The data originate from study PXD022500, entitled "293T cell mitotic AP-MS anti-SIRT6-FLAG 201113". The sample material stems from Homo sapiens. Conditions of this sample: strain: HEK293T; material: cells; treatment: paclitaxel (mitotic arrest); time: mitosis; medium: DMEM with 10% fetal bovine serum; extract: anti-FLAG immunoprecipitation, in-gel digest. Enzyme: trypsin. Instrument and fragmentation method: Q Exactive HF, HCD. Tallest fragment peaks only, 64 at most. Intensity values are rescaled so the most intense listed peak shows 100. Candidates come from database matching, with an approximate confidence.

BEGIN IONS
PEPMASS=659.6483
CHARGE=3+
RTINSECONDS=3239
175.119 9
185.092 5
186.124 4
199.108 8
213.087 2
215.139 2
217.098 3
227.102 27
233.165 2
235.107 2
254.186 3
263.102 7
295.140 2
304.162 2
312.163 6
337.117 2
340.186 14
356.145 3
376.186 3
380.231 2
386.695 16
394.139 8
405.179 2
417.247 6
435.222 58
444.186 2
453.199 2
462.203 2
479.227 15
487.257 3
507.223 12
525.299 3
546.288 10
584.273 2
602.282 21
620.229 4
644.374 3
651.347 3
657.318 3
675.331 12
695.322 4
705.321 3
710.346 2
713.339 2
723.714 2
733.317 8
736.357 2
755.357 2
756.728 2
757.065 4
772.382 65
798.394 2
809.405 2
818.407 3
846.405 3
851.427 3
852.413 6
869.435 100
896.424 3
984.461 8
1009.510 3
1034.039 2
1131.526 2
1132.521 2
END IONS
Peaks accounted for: 175.119 -> y1, 304.162 -> y2, 417.247 -> y3, 546.288 -> y4, 675.331 -> y5, 772.382 -> y6, 386.695 -> y6++, 869.435 -> y7, 435.222 -> y7++, 984.461 -> y8, 1131.526 -> y9, 186.124 -> b2, 337.117 -> b3, 394.139 -> b4, 507.223 -> b5, 733.317 -> b7, 846.405 -> b8, 657.318 -> y5-H2O, 755.357 -> y6-NH3, 851.427 -> y7-H2O, 852.413 -> y7-NH3, 479.227 -> a5, 705.321 -> a7, 818.407 -> a8, 185.092 -> internal DP-CO, 199.108 -> internal PE-CO, 213.087 -> internal DP, 227.102 -> internal PE, 235.107 -> internal FD-CO, 263.102 -> internal FD, 340.186 -> internal LPE, 356.145 -> internal PEE, 376.186 -> internal IFD, 453.199 -> internal PPEE, 487.257 -> internal PEIF, 602.282 -> internal PEIFD, 695.322 -> internal PPEELE, 1132.521 -> y9 13C
Peptide: GKC[Trioxidation]GLPEIFDPPEELER (probable)
Modifications: trioxidation on C3
Monoisotopic mass: 1975.9197 Da
Error: +1.7 ppm
Share of listed intensity explained: 88%
Cleavages seen: 14 of 16
Species: Homo sapiens
Precursor neutral mass: 1975.923 Da
Order not fixed by the main ion series: G1-K2, P6-E7